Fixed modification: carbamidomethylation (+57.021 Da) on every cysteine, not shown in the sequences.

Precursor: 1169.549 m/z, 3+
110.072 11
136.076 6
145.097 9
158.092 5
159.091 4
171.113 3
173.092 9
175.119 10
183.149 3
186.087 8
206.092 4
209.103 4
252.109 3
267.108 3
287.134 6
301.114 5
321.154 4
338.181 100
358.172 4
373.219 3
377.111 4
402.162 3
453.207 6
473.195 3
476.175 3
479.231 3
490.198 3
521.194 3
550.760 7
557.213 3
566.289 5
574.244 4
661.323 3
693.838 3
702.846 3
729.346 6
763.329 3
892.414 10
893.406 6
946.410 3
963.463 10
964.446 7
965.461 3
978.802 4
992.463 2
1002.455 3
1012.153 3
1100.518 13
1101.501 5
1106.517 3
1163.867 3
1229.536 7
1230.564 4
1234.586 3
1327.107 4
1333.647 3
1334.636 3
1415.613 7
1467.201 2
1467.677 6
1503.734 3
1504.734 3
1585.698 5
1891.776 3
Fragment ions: 175.12 -> y1, 338.18 -> y2, 453.21 -> y3, 566.29 -> y4, 729.35 -> y5, 892.41 -> y6, 963.46 -> y7, 1100.52 -> y8, 550.76 -> y8²⁺, 1229.54 -> y9, 1415.61 -> y10, 1002.46 -> y15²⁺, 1467.20 -> y24²⁺, 173.09 -> b2, 287.13 -> b3, 358.17 -> b4, 473.20 -> b5, 574.24 -> b6, 992.46 -> b10, 1106.52 -> b11, 1234.59 -> b12, 1333.65 -> b13, 702.85 -> b14²⁺, 1503.73 -> b15, 158.09 -> y1-NH3, 321.15 -> y2-NH3, 557.21 -> b6-NH3, 693.84 -> b14-H2O²⁺, 145.10 -> a2, 1163.87 -> prec-NH3³⁺, 171.11 -> VA internal, 186.09 -> AN internal, 209.10 -> AH internal, 252.11 -> HN internal, 267.11 -> EH internal, 301.11 -> NAD internal, 377.11 -> TCD internal, 402.16 -> NADT internal, 479.23 -> HNQV internal, 490.20 -> LTCD internal, 110.07 -> immonium H, 136.08 -> immonium Y, 159.09 -> immonium W, 1504.73 -> b15 13C
Candidates: {"TANADTPLAHNQVAVLTCDVWEHAYYIDYR": "high"}
Mods: only the fixed ones
Theoretical neutral mass: 3505.6361 Da
Cleavages seen: 21 of 29
Neutral mass: 3505.625 Da
Residues whose order the peaks leave open: T1-A2, P7-H10, L16-V20

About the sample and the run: Digestion enzyme: trypsin. The mass spectrometer used was Q Exactive, with HCD as the fragmentation method.